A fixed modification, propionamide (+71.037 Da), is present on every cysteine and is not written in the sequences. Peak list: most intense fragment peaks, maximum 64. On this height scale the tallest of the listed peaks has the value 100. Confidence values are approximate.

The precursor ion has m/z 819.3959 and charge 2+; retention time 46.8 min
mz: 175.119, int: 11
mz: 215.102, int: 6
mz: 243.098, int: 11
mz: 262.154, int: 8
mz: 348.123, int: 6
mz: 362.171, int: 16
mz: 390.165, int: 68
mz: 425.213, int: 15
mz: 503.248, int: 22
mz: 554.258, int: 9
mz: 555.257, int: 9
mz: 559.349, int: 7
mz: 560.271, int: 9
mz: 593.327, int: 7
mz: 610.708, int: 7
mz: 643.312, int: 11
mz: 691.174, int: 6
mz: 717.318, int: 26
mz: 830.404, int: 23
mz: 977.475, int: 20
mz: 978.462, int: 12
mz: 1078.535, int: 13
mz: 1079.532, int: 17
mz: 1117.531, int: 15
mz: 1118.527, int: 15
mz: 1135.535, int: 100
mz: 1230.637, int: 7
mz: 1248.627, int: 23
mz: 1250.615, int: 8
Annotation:
175.119: y1
215.102: a2
243.098: b2
262.154: y2
362.171: a3
390.165: b3
425.213: y3
503.248: b4
554.258: y4
560.271: b5
643.312: b6-H2O
717.318: y5
830.404: y6
977.475: y7
1078.535: y8
1079.532: y8 isotope
1117.531: y9-H2O
1118.527: y9-NH3
1135.535: y9
1248.627: y10
Best hit: (fo)-DVFLGTFLYEYSR
ID confidence: fairly confident, 90%
Competing matches: none
Calculated monoisotopic mass: 1636.7773 Da
Share of listed intensity explained: 87%
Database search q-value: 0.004
Protein: Albumin (Alb, P07724)
Location: 348-360
Measured neutral mass: 1636.777 Da
Residues the ladder does not order: D1-V2

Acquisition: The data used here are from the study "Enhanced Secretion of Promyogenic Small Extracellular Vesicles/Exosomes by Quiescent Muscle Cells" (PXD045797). Source species: Mus musculus. Experimental condition: strain: C2C12A2 myoblast subclone; material: small extracellular vesicles (exosomes) from culture supernatant; extract: ultracentrifugation exosome pellet, SDS-PAGE in-gel trypsin digest. Digested with trypsin. MS2 spectra: HCD, acquired on Orbitrap Exploris 240.